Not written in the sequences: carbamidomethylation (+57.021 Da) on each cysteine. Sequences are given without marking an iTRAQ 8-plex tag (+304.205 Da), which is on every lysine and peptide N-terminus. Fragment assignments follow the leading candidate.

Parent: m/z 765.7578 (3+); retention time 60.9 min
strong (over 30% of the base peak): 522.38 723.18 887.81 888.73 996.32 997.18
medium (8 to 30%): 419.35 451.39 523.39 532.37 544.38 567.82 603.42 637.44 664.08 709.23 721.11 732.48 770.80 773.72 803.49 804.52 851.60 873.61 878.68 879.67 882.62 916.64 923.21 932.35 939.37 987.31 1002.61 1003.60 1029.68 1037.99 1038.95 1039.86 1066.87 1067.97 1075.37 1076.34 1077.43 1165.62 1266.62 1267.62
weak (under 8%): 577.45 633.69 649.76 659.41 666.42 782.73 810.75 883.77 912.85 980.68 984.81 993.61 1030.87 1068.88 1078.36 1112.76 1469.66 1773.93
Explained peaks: b1 = 419.35; y1 = 451.39; y2 = 522.38; y2 iso1 = 523.39; b2 = 532.37; b3 = 603.42; y8²⁺ = 633.69; y3 = 637.44; b10²⁺ = 723.18; b4 = 732.48; b11²⁺ or y11-H2O²⁺ = 773.72; y11²⁺ = 782.73; b5 = 803.49; b5 iso1 = 804.52; y5 = 851.60; y13-H2O²⁺ = 873.61; b13-H2O²⁺ = 878.68; y13²⁺ = 882.62; b13²⁺ = 887.81; b6 = 916.64; b14²⁺ = 923.21; y14²⁺ = 939.37; y6 = 1002.61; y6 iso1 = 1003.60; b7 = 1029.68; b7 iso1 = 1030.87; b8-H2O = 1112.76; y7 = 1165.62; y8 = 1266.62; y8 iso1 = 1267.62; b13 = 1773.93
Suggested sequence: NLAEALLTYETLDAK with a sodium ion in place of a proton (+21.982 Da) (unlocalised)
Match probability: 0.90
From protein: ATP-dependent zinc metalloprotease YME1L1 (Yme1l1, Q925S8)
Location: 687-701
Measured neutral mass: 2294.252 Da

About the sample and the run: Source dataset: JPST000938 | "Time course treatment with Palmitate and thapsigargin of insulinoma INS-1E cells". The sample material stems from Rattus rattus. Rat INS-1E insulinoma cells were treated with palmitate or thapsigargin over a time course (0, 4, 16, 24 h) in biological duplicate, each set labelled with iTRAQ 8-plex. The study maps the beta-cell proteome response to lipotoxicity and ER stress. Experimental condition: material: INS-1E insulinoma cells; strain: INS-1E. Protease: trypsin. The mass spectrometer used was LTQ Orbitrap Velos, with CID as the fragmentation method. MS2 resolution: low (0.5 m/z tolerance).